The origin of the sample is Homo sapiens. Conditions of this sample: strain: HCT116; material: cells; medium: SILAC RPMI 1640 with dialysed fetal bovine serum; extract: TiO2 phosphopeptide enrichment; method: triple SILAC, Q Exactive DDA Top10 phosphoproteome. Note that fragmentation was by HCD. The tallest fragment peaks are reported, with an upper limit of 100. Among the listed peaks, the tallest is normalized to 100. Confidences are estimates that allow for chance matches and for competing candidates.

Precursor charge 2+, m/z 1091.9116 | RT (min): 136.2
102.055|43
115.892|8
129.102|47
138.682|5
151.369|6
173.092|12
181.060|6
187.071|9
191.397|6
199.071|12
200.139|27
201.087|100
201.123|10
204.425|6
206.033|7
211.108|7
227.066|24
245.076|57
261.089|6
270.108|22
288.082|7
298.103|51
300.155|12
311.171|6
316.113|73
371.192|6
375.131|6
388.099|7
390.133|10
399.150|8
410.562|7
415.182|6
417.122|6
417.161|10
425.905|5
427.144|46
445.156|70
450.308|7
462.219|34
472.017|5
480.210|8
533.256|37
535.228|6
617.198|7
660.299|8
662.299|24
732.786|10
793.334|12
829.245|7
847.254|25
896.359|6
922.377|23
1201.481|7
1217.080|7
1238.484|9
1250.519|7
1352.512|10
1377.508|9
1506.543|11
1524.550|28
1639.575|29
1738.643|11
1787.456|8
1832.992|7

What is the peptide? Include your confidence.
EN(+0.98)AEVDGDDDAEEMEAKAED
Conf.: 99%

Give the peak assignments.
102.055: a1, 173.092: int. AE-CO, 187.071: int. N(+0.98)A, 200.139: int. AK, 201.087: int. AE, 227.066: b2-H2O, 245.076: b2, 261.089: int. EM, 288.082: int. DGD, 298.103: b3-H2O, 300.155: int. AEV, 316.113: b3, 390.133: int. EEM, 415.182: int. N(+0.98)AEV, 417.122: int. DDDA, 417.161: a4, 427.144: b4-H2O, 445.156: b4, 462.219: y4, 533.256: y5, 662.299: y6, 793.334: y7, 922.377: y8, 1352.512: y12, 1506.543: y14-H2O, 1524.550: y14, 1639.575: y15, 1738.643: y16